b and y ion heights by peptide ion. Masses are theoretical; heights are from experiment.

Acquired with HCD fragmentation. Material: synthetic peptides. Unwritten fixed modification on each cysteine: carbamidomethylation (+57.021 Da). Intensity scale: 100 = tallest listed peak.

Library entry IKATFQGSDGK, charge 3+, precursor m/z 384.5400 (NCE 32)
147.113 = 22 = y1
203.600 = 3 = y4²⁺
204.134 = 100 = y2
242.186 = 8 = b2
281.173 = 2 = b5²⁺
296.140 = 2 = y6²⁺
313.223 = 4 = b3
319.161 = 24 = y3
406.193 = 18 = y4
414.271 = 7 = b4
417.229 = 2 = b8²⁺
420.198 = 1 = y8²⁺
463.215 = 83 = y5
519.764 = 4 = y10²⁺
591.273 = 6 = y6
738.342 = 3 = y7
839.389 = 3 = y8
910.427 = 4 = y9

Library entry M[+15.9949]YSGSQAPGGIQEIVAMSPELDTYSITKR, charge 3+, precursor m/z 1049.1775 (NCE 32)
175.119 = 41 = y1
303.214 = 5 = y2
311.106 = 61 = b2
398.138 = 22 = b3
404.262 = 14 = y3
542.192 = 11 = b5
604.378 = 16 = y5
613.325 = 6 = y10²⁺
661.851 = 28 = y11²⁺
670.250 = 11 = b6
705.367 = 17 = y12²⁺
741.287 = 47 = b7
767.441 = 18 = y6
868.489 = 42 = y7
895.361 = 8 = b9
983.516 = 20 = y8
1096.600 = 19 = y9
1203.123 = 19 = y22²⁺
1225.642 = 13 = y10
1238.641 = 13 = y23²⁺
1322.695 = 100 = y11
1409.727 = 55 = y12
1540.768 = 35 = y13
1611.805 = 46 = y14
1710.873 = 17 = y15

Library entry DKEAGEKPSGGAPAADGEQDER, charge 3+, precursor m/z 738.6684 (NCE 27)
175.119 = 3 = y1
244.129 = 13 = b2
304.162 = 15 = y2
373.172 = 10 = b3
419.188 = 2 = y3
444.209 = 8 = b4
460.191 = 2 = y8²⁺
544.236 = 100 = y10²⁺
547.247 = 6 = y4
564.270 = 22 = b12²⁺
579.755 = 4 = y11²⁺
612.796 = 9 = b13²⁺
630.273 = 8 = b6
648.315 = 14 = b14²⁺
683.833 = 11 = b15²⁺
728.819 = 8 = y15²⁺
733.311 = 34 = y6
741.347 = 14 = b16²⁺
758.368 = 8 = b7
792.866 = 4 = y16²⁺
834.379 = 4 = b18²⁺
848.338 = 21 = y7
885.898 = 15 = y18²⁺
919.375 = 24 = y8
921.417 = 25 = y19²⁺
955.922 = 7 = b20²⁺
985.938 = 31 = y20²⁺
990.412 = 13 = y9
1087.465 = 25 = y10
1127.533 = 38 = b12
1456.630 = 3 = y15

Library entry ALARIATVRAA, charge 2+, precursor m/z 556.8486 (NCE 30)
161.092 = 42 = y2
185.128 = 21 = b2
256.166 = 5 = b3
317.193 = 5 = y3
412.267 = 13 = b4
416.262 = 3 = y4
429.269 = 5 = y8²⁺
464.788 = 6 = y9²⁺
476.806 = 65 = b9²⁺
512.325 = 16 = b10²⁺
517.309 = 10 = y5
521.330 = 100 = y10²⁺
588.346 = 25 = y6
596.388 = 7 = b6
697.436 = 9 = b7
701.430 = 27 = y7
796.504 = 11 = b8

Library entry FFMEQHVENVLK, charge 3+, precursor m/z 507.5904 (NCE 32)
147.113 = 39 = y1
260.197 = 27 = y2
295.144 = 24 = b2
359.265 = 4 = y3
419.743 = 16 = y7²⁺
426.185 = 2 = b3
473.308 = 11 = y4
483.772 = 9 = y8²⁺
548.293 = 16 = y9²⁺
602.351 = 25 = y5
613.814 = 100 = y10²⁺
687.348 = 54 = y11²⁺
701.419 = 29 = y6
838.478 = 33 = y7
966.537 = 11 = y8
1095.579 = 10 = y9
1162.499 = 2 = b9
1226.620 = 1 = y10